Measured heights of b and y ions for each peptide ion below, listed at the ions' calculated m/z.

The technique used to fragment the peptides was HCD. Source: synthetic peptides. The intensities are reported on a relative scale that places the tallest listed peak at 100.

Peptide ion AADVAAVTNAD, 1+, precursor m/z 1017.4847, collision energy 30
143.08	4	b(2)
205.08	1	y(2)
258.11	24	b(3)
319.12	6	y(3)
357.18	47	b(4)
420.17	10	y(4)
428.21	64	b(5)
499.25	100	b(6)
519.24	5	y(5)
590.28	3	y(6)
598.32	21	b(7)
661.32	1	y(7)
699.37	6	b(8)
813.41	3	b(9)
884.45	11	b(10)

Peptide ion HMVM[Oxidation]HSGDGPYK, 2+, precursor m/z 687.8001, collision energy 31
147.11	13	y(1)
269.11	100	b(2)
368.18	39	b(3)
464.25	74	y(4)
619.27	12	y(11) 2+
723.33	17	y(7)
860.39	14	y(8)
911.35	38	b(8)
1106.49	61	y(10)

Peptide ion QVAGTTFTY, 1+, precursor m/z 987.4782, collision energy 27
182.08	27	y(1)
228.13	39	b(2)
283.13	68	y(2)
299.17	49	b(3)
356.19	27	b(4)
457.24	70	b(5)
558.29	58	b(6)
705.36	58	b(7)
760.35	79	y(7)
806.40	100	b(8)

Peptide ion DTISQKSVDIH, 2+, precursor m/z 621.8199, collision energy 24
156.08	92	y(1)
217.08	10	b(2)
269.16	100	y(2)
330.17	6	b(3)
384.19	9	y(3)
413.72	1	y(7) 2+
417.20	8	b(4)
430.23	2	b(8) 2+
457.24	25	y(8) 2+
483.26	4	y(4)
487.74	2	b(9) 2+
513.78	24	y(9) 2+
545.26	4	b(5)
564.31	28	y(10) 2+
570.29	18	y(5)
673.35	4	b(6)
698.38	16	y(6)
760.38	3	b(7)
826.44	7	y(7)
859.45	6	b(8)
913.47	30	y(8)
974.48	68	b(9)
1026.56	4	y(9)
1087.56	26	b(10)

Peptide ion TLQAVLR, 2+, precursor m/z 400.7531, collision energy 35
175.12	41	y(1)
215.14	14	b(2)
288.20	14	y(2)
387.27	11	y(3)
458.31	47	y(4)
586.37	100	y(5)
699.45	4	y(6)

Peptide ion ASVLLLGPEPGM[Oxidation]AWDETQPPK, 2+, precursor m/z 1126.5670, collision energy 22
258.14	3	b(3)
341.22	74	y(3)
371.23	13	b(4)
484.31	37	b(5)
597.40	52	b(6)
654.42	30	b(7)
799.86	22	y(14) 2+
814.39	4	y(7)
828.37	37	y(15) 2+
880.51	20	b(9)
884.91	36	y(16) 2+
941.46	17	y(17) 2+
998.00	13	y(18) 2+
1047.53	4	y(19) 2+
1372.62	41	y(12)
1598.72	73	y(14)
1655.74	100	y(15)
1768.82	23	y(16)
1911.92	26	b(18)

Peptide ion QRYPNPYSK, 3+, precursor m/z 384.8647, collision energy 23
147.11	9	y(1)
224.62	7	b(3) 2+
234.14	16	y(2)
247.63	47	y(4) 2+
273.15	3	b(4) 2+
285.17	6	b(2)
330.17	17	b(5) 2+
353.18	4	y(6) 2+
397.21	16	y(3)
448.23	47	b(3)
494.26	100	y(4)
512.76	6	y(8) 2+
545.28	3	b(4)
608.30	6	y(5)
659.33	26	b(5)
705.36	2	y(6)

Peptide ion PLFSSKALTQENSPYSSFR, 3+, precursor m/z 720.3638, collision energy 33
175.12	15	y(1)
211.14	63	b(2)
322.19	6	y(2)
358.21	8	b(3)
378.69	22	y(6) 2+
409.22	6	y(3)
422.20	4	y(7) 2+
496.25	24	y(4)
537.30	3	b(10) 2+
659.31	20	y(5)
702.36	10	b(13) 2+
731.41	4	b(7)
756.37	100	y(6)
814.41	9	y(14) 2+
843.40	34	y(7)
857.92	4	y(15) 2+
901.44	9	y(16) 2+
945.54	5	b(9)
957.44	39	y(8)
974.97	20	y(17) 2+
1031.52	10	y(18) 2+
1073.60	6	b(10)
1086.49	22	y(9)
1214.54	11	y(10)
1315.59	16	y(11)
1428.68	8	y(12)
1499.71	11	y(13)

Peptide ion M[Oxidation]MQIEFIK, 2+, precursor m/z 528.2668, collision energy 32
147.11	95	y(1)
260.20	43	y(2)
279.08	43	b(2)
389.23	5	y(6) 2+
407.14	50	b(3)
407.27	54	y(3)
454.75	2	y(7) 2+
520.23	10	b(4)
536.31	68	y(4)
649.39	98	y(5)
777.45	100	y(6)
796.34	7	b(6)
908.49	43	y(7)